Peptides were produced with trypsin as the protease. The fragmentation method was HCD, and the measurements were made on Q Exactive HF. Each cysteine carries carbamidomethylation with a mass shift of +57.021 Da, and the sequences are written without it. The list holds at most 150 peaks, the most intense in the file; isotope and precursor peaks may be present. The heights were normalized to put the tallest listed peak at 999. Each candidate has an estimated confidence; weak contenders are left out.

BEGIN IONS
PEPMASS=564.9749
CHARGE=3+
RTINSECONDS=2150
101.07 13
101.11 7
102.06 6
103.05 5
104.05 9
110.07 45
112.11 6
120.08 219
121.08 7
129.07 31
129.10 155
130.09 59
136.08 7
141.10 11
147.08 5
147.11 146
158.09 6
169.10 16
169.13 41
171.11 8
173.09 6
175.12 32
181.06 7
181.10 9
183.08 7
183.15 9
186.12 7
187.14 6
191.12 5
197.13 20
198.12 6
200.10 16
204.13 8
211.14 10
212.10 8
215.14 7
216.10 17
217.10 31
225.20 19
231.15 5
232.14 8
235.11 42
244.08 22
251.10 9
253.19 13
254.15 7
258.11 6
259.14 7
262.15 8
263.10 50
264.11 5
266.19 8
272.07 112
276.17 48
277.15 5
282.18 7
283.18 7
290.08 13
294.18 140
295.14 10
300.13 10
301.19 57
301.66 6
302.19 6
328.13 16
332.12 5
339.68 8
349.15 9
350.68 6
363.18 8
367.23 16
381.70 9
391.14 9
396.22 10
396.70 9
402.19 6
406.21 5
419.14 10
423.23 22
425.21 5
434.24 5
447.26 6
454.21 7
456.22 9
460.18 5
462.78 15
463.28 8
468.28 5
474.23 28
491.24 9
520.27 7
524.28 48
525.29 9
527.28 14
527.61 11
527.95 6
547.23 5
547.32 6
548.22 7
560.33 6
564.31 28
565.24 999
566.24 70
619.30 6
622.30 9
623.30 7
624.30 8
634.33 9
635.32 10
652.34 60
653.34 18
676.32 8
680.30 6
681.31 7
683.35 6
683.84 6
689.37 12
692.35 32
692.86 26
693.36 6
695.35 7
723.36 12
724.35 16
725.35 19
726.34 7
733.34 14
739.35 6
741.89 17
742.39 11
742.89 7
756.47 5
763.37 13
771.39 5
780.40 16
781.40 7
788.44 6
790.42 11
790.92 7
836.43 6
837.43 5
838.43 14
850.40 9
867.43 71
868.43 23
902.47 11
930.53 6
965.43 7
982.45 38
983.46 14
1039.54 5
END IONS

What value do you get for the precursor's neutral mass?
A neutral mass of 1691.903 Da follows from (m/z − 1.00728) × 3.

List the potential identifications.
{"IPVGSTVHNVEMKPGK": "firm"}

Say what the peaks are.
147.11 = y1; 204.13 = y2; 301.19 = y3; 560.33 = y5; 788.44 = y7; 902.47 = y8; 1039.54 = y9; 520.27 = y9(2+); 692.35 = y13(2+); 741.89 = y14(2+); 790.42 = y15(2+); 527.28 = y15(3+); 211.14 = b2; 367.23 = b4; 396.22 = b8(2+); 129.10 = y1-18; 130.09 = y1-17; 186.12 = y2-18; 283.18 = y3-18; 683.35 = y13-18(2+); 183.15 = a2; 254.15 = int. PVG; 425.21 = int. STVH; 101.11 = immonium K; 102.06 = immonium E; 104.05 = immonium M; 110.07 = immonium H; 302.19 = y3 M+1; 527.61 = y15(3+) M+1; 527.95 = y15(3+) M+2; 692.86 = y13(2+) M+1; 693.36 = y13(2+) M+2; 742.39 = y14(2+) M+1; 742.89 = y14(2+) M+2; 790.92 = y15(2+) M+1